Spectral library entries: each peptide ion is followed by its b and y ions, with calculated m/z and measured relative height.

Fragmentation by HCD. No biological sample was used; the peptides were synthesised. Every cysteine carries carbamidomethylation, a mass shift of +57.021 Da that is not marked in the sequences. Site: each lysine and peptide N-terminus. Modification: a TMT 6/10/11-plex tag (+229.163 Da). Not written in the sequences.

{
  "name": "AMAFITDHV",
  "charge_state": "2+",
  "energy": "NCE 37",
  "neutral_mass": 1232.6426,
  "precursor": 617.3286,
  "peak_list": [[255.15, 68, "y2"], [301.21, 20, "b1"], [370.17, 14, "y3"], [432.25, 26, "b2"], [467.23, 2, "y8(2+)"], [471.22, 9, "y4"], [503.28, 57, "b3"], [558.79, 16, "b8(2+)"], [584.30, 3, "y5"], [650.35, 100, "b4"], [731.37, 1, "y6"], [763.44, 33, "b5"], [864.49, 12, "b6"], [933.45, 1, "y8"], [979.51, 66, "b7"]]
}

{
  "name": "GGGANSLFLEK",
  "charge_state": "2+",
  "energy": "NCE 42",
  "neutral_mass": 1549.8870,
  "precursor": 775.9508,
  "peak_list": [[287.19, 30, "b1"], [344.21, 21, "b2"], [376.28, 100, "y1"], [401.23, 37, "b3"], [472.27, 35, "b4"], [505.32, 46, "y2"], [586.31, 62, "b5"], [618.40, 28, "y3"], [673.35, 81, "b6"], [765.47, 25, "y4"], [786.43, 57, "b7"], [878.55, 6, "y5"], [933.50, 35, "b8"], [965.59, 6, "y6"], [1046.58, 12, "b9"], [1079.63, 2, "y7"], [1150.67, 1, "y8"], [1175.63, 6, "b10"], [1264.71, 2, "y10"]]
}

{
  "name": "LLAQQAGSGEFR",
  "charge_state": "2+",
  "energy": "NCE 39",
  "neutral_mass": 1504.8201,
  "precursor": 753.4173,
  "peak_list": [[175.12, 49, "y1"], [322.19, 81, "y2"], [343.25, 100, "b1"], [451.23, 2, "y3"], [456.34, 54, "b2"], [508.25, 5, "y4"], [527.38, 33, "b3"], [595.28, 3, "y5"], [652.30, 8, "y6"], [655.43, 22, "b4"], [723.34, 10, "y7"], [783.49, 15, "b5"], [851.40, 8, "y8"], [854.53, 7, "b6"], [911.55, 4, "b7"], [979.46, 9, "y9"], [998.58, 3, "b8"], [1050.50, 21, "y10"], [1055.60, 3, "b9"], [1163.58, 25, "y11"], [1184.65, 6, "b10"], [1331.72, 5, "b11"]]
}

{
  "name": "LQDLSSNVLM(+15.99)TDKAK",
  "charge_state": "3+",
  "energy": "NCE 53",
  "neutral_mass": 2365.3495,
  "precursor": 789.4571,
  "peak_list": [[343.25, 56, "b1"], [376.28, 28, "y1"], [402.79, 9, "y3(2+)"], [447.31, 20, "y2"], [460.30, 8, "y4(2+)"], [471.31, 27, "b2"], [586.34, 100, "b3"], [699.42, 17, "b4"], [786.46, 11, "b5"], [804.57, 3, "y3"], [873.49, 5, "b6"], [987.53, 8, "b7"]]
}

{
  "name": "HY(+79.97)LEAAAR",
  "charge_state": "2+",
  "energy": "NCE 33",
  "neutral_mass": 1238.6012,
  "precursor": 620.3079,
  "peak_list": [[175.12, 100, "y1"], [246.16, 26, "y2"], [317.19, 27, "y3"], [367.23, 37, "b1"], [388.23, 73, "y4"], [426.70, 33, "b4(2+)"], [462.21, 75, "b5(2+)"], [497.73, 45, "b6(2+)"], [517.27, 10, "y5"], [610.26, 19, "b2"], [630.36, 17, "y6"], [723.34, 11, "b3"], [852.39, 57, "b4"], [873.39, 36, "y7"], [923.42, 28, "b5"], [994.46, 40, "b6"], [1065.50, 48, "b7"]]
}

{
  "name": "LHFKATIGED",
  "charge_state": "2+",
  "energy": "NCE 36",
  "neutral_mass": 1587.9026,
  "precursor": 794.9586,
  "peak_list": [[343.25, 76, "b1"], [480.31, 50, "b2"], [528.34, 55, "b5(2+)"], [578.87, 100, "b6(2+)"], [623.84, 18, "y9(2+)"], [627.38, 20, "b3"], [635.41, 38, "b7(2+)"], [663.92, 30, "b8(2+)"], [728.44, 31, "b9(2+)"], [962.54, 17, "y7"], [1109.60, 23, "y8"], [1246.66, 13, "y9"]]
}

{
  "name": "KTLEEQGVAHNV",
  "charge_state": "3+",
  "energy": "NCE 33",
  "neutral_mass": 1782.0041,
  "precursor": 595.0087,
  "peak_list": [[232.13, 11, "y2"], [294.22, 2, "b1(2+)"], [344.74, 2, "b2(2+)"], [369.19, 16, "y3"], [401.28, 4, "b3(2+)"], [440.23, 5, "y4"], [465.80, 7, "b4(2+)"], [530.33, 8, "b5(2+)"], [594.36, 15, "b6(2+)"], [596.32, 1, "y6"], [622.87, 63, "b7(2+)"], [672.40, 69, "b8(2+)"], [707.92, 100, "b9(2+)"], [776.45, 4, "b10(2+)"], [1414.83, 1, "b9"]]
}